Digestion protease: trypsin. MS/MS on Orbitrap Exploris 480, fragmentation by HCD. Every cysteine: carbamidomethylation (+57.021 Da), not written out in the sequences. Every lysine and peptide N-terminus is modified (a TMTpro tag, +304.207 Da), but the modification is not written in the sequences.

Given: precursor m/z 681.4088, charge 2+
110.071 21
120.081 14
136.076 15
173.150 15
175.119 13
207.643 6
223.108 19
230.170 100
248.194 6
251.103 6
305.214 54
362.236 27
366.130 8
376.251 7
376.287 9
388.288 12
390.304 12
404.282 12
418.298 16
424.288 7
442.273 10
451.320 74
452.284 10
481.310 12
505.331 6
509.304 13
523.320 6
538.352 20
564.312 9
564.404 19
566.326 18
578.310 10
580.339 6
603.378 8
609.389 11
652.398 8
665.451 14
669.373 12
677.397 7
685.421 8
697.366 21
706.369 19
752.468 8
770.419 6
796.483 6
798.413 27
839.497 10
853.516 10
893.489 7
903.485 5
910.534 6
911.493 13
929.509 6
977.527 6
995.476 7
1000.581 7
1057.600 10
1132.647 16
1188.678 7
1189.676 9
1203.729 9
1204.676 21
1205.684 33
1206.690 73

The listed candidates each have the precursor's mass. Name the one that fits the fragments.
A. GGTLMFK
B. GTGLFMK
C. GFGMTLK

Choice C, GFGMTLK. Per candidate, the matched b and y ions number 4 for A, 4 for B and 11 for C.

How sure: 98%
Labelled peaks:
451.320  y1
564.404  y2
665.451  y3
853.516  y5
1000.581  y6
362.236  b1
509.304  b2
566.326  b3
697.366  b4
798.413  b5
911.493  b6
893.489  b6-18
481.310  a2
669.373  a4
770.419  a5
120.081  F immonium
305.214  whole tag